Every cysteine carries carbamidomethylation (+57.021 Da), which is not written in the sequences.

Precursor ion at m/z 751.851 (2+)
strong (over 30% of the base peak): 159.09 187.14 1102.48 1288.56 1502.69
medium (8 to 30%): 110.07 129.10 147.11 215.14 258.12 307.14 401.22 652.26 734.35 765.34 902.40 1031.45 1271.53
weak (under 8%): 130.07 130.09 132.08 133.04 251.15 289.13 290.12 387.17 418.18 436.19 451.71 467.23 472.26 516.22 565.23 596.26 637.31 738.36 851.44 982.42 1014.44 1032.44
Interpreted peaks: 147.11 is y1; 307.14 is y2; 436.19 is y3; 565.23 is y4; 652.26 is y5; 765.34 is y6; 902.40 is y7; 451.71 is y7(2+); 1031.45 is y8; 516.22 is y8(2+); 1102.48 is y9; 1288.56 is y10; 215.14 is b2; 401.22 is b3; 472.26 is b4; 738.36 is b6; 851.44 is b7; 129.10 is y1-H2O; 130.09 is y1-NH3; 289.13 is y2-H2O; 290.12 is y2-NH3; 418.18 is y3-H2O; 1271.53 is y10-NH3; 187.14 is a2; 1502.69 is precursor; 251.15 is internal-HL; 258.12 is internal-WA; 387.17 is internal-WAE; 467.23 is internal-EHLS; 110.07 is imm H; 133.04 is imm C(cam); 159.09 is imm W
Proposed peptides:
#1 TIWAEHLSEECK - firm, 99%
Theoretical neutral mass: 1501.6871 Da
Matched intensity: 94%
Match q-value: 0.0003
Order taken from the database: T1-I2

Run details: The origin of the sample is Nematostella vectensis. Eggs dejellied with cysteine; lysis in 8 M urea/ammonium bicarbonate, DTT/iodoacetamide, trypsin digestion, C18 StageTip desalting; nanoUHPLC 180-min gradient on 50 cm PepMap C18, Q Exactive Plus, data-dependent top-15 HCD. The digestion used trypsin. Fragment peaks have been charge-reduced to 1+ wherever their charge could be determined.